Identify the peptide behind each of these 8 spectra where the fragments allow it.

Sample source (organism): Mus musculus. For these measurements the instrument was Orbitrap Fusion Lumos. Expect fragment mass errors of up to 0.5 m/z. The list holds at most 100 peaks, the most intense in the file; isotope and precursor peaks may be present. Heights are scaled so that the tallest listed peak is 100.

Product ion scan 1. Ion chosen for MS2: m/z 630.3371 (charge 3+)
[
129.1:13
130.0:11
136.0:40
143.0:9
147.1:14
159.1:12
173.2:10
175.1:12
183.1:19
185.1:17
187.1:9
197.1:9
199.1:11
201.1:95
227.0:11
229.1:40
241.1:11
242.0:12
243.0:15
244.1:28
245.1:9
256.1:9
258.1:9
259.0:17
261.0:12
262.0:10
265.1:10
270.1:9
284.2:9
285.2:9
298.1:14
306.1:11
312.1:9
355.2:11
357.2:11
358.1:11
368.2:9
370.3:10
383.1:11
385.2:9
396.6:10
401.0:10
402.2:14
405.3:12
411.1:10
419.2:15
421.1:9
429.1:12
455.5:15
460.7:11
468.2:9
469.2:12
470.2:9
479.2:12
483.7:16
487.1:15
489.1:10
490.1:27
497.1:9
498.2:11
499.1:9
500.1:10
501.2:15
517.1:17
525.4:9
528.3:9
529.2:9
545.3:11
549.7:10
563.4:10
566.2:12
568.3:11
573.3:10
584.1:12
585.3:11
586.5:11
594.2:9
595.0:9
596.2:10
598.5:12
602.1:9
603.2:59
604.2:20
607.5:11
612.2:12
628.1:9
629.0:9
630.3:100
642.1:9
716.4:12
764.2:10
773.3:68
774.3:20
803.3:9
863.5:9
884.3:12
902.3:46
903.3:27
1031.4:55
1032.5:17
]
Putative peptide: no confident match
Neutral mass: 1887.989 Da

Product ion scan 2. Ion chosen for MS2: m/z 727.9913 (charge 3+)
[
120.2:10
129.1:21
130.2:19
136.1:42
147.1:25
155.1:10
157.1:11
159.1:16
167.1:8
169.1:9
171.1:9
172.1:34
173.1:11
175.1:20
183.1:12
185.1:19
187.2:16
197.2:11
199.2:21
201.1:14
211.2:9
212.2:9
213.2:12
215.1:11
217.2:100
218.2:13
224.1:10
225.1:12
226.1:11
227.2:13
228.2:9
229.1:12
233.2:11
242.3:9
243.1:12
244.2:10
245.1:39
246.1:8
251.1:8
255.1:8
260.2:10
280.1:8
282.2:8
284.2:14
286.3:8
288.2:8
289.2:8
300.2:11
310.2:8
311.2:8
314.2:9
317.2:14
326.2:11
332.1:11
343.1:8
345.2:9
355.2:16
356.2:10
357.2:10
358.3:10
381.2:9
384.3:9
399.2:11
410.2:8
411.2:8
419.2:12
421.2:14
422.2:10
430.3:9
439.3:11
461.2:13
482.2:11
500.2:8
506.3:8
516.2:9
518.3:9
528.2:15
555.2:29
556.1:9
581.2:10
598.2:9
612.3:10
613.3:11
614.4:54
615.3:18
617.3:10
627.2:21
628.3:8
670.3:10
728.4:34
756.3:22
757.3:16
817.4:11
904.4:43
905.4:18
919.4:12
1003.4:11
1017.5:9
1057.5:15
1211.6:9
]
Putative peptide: not identified
Neutral mass: 2180.952 Da

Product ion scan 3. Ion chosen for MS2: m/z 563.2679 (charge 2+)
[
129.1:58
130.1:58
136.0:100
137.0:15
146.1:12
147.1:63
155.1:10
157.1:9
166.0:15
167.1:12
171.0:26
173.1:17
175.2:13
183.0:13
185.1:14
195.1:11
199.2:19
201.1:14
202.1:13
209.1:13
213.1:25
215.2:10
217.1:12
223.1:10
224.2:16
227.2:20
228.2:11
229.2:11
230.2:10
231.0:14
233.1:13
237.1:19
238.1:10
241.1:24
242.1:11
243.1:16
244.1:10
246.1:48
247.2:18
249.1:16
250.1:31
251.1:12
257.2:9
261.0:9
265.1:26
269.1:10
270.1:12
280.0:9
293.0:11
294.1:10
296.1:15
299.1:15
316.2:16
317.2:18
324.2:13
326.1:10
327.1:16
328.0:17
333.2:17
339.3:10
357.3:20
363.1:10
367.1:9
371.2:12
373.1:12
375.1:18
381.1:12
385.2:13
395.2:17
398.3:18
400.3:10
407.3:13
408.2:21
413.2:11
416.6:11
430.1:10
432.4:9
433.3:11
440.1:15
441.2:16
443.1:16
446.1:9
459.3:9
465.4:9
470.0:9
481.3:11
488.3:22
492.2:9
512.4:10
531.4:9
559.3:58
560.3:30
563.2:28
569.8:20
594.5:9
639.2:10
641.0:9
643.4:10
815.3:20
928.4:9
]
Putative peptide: EPTGT[+79.9663]KGEVK
P(correct): 0.85
Runners-up: EPT[+79.9663]GTKGEVK - 0.10
Molecular formula: C44H77N12O20P
Theoretical neutral mass: 1124.5115 Da
Precursor error: +8.7 ppm
Neutral mass: 1124.521 Da
Ions assigned (top candidate): 147.1 -> y1, 129.1 -> y1-H2O, 246.1 -> y2, 227.2 -> b2, 199.2 -> a2, 375.1 -> y3, 328.0 -> b3, 209.1 -> b2-H2O, 385.2 -> b4, 643.4 -> y6-H3PO4, 367.1 -> b4-H2O

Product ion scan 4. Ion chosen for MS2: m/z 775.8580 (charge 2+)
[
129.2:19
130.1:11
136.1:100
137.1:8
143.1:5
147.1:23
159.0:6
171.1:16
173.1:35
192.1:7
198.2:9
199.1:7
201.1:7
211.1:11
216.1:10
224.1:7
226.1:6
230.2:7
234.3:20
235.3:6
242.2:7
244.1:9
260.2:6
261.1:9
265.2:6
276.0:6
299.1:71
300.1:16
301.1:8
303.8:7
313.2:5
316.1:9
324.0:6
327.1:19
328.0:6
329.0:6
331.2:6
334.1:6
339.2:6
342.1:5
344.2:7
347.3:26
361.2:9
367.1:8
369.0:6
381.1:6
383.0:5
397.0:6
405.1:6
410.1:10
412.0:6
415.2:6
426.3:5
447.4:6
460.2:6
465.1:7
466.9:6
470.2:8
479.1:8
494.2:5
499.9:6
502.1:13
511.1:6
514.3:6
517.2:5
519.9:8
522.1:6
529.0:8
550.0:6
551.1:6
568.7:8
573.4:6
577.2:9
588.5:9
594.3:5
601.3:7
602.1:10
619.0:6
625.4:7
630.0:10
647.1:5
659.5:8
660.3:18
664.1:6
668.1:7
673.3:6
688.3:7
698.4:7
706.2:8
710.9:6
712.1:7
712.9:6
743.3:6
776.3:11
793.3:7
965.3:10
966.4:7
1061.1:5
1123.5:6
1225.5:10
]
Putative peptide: not identified
Neutral mass: 1549.701 Da

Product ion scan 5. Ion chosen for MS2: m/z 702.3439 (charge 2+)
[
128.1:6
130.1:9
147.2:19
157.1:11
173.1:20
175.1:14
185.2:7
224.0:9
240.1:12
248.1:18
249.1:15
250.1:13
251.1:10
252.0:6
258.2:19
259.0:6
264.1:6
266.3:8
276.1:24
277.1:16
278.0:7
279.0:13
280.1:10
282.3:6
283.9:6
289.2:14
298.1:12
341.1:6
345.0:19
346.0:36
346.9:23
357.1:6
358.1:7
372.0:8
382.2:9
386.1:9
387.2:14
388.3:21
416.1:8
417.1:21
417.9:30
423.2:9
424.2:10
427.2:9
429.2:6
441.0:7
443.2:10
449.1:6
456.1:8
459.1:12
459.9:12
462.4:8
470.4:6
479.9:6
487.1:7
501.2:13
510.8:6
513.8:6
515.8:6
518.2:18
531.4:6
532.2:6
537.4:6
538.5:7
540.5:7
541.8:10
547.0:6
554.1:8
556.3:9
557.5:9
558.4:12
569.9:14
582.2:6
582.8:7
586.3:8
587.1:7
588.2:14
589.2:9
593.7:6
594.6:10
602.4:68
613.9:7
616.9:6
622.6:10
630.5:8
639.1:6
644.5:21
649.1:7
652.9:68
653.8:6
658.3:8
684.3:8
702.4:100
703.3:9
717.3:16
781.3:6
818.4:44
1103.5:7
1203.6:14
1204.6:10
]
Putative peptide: not identified
Neutral mass: 1402.673 Da

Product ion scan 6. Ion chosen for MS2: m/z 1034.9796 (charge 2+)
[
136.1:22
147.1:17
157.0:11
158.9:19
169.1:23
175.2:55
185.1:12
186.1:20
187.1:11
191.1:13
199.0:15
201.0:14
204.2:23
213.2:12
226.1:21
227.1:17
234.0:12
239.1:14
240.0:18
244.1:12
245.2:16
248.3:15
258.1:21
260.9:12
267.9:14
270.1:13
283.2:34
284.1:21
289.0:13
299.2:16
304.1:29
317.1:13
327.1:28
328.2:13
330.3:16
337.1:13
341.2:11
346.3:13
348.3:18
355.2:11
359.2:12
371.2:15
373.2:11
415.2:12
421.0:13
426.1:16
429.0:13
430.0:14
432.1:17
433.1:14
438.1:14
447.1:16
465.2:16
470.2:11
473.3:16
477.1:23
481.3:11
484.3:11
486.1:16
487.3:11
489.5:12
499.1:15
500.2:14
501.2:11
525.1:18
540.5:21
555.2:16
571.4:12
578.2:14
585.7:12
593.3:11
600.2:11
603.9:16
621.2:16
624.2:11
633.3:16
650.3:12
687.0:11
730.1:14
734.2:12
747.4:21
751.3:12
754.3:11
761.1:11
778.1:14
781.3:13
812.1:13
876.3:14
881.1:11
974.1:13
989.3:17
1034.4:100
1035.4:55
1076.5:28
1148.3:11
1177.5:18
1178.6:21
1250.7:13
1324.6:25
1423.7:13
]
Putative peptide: unidentified
Neutral mass: 2067.945 Da

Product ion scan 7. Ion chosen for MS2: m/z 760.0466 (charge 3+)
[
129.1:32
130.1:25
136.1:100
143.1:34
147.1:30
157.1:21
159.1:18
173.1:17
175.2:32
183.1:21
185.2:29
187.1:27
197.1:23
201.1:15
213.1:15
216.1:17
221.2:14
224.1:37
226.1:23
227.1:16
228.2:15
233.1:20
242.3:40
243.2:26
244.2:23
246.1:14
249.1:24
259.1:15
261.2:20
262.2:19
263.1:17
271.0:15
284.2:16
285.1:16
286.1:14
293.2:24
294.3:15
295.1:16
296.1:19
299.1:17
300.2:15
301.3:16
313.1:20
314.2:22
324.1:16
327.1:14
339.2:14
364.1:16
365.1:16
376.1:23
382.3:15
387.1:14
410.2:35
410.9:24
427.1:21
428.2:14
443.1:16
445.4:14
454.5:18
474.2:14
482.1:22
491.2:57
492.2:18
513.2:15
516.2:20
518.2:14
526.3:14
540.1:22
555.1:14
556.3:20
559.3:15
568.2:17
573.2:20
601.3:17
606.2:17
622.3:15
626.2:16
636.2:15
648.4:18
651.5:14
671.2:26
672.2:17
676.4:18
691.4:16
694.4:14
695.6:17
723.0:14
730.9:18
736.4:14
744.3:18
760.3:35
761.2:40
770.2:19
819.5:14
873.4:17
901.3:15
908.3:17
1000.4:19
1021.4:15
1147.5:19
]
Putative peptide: [+42.0106]-VKVISGS[+79.9663]IDLIVLTVS[+79.9663]SMSK
P(correct): 0.15
Runners-up: [+42.0106]-VKVISGS[+79.9663]IDLIVLT[+79.9663]VSSMSK - 0.10; [+42.0106]-VKVISGS[+79.9663]IDLIVLTVSS[+79.9663]MSK - 0.05; [+42.0106]-VKVIS[+79.9663]GSIDLIVLTVS[+79.9663]SMSK - 0.05
Neutral mass: 2277.118 Da
Ions assigned (top candidate): 242.3 -> a2, 410.2 -> y7++, 129.1 -> y1-H2O, 147.1 -> y1, 185.2 -> b3++, 1021.4 -> b9, 819.5 -> y7

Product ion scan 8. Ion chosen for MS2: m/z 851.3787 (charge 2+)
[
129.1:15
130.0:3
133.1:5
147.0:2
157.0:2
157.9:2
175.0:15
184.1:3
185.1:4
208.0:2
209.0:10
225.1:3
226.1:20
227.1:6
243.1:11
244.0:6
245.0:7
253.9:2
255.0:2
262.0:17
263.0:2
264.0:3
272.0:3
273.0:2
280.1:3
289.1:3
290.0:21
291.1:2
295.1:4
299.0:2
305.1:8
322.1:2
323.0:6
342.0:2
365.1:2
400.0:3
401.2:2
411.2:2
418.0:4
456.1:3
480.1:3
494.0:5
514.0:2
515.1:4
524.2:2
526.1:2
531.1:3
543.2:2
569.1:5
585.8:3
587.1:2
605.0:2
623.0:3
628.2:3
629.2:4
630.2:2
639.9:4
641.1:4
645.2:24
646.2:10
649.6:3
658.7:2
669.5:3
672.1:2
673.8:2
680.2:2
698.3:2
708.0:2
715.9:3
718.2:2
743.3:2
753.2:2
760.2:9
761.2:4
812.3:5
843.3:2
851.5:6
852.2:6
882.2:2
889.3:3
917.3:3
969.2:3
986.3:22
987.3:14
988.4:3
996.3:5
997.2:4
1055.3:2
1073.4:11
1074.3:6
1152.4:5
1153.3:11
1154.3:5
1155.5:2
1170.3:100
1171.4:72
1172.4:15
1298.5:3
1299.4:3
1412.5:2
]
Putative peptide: unidentified
Neutral mass: 1700.743 Da